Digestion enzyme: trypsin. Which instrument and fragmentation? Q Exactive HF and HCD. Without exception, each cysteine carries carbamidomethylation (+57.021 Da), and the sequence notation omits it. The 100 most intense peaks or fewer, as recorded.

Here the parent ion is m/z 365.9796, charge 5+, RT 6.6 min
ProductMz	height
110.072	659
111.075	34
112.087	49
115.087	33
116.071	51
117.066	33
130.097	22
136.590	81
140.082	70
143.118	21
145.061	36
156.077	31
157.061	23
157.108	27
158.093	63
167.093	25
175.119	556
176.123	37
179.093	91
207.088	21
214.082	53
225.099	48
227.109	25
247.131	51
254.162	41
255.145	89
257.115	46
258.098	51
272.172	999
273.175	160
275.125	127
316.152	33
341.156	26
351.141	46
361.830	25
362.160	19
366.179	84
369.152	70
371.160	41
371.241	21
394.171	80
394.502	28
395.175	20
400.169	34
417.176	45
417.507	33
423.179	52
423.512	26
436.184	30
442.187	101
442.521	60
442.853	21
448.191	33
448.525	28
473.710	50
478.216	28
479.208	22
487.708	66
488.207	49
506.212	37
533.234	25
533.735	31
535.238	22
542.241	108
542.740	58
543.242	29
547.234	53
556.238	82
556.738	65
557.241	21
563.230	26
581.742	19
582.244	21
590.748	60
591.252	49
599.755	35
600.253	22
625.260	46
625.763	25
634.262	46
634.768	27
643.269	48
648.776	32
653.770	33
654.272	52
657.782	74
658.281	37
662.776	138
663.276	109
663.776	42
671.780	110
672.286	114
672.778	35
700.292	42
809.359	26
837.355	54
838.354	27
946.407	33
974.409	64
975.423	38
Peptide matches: unassigned
Observed mass: 1824.862 Da